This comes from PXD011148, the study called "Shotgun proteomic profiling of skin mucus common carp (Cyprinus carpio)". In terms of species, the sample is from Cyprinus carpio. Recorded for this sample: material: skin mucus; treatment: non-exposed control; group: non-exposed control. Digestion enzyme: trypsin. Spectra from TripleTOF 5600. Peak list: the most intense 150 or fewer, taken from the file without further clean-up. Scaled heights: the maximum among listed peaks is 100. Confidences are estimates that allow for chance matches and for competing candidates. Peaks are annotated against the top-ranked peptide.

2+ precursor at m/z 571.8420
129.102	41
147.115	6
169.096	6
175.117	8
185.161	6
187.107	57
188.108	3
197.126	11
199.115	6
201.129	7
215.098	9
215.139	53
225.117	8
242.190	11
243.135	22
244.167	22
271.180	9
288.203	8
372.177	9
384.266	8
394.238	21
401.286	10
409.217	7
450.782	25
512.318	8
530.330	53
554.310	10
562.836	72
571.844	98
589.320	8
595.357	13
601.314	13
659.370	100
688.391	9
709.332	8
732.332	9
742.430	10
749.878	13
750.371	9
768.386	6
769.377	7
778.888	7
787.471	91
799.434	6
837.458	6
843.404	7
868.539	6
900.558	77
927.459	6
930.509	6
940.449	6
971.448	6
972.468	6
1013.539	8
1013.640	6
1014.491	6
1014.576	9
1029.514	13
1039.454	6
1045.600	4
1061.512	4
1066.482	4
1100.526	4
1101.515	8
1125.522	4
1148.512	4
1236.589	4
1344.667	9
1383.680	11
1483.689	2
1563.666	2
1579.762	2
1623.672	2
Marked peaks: y1 (175.117), a2 (215.139), b2 (243.135), y2-NH3 (271.180), y2 (288.203), int(EEL) (372.177), y3-NH3 (384.266), y6^2 (394.238), y3 (401.286), y7^2 (450.782), y4-H2O (512.318), y4 (530.330), p-H2O^2 (562.836), p^2 (571.844), b5-H2O (595.357), y5 (659.370), y6 (787.471), b7-H2O (837.458), y7 (900.558), y8 (1013.640)
Rank 1: EILKEELIR
Reliability: firm, 99%
PTMs: none
Calculated mass: 1141.6707 Da
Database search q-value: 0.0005
Precursor neutral mass: 1141.669 Da
Order not shown by the fragments: none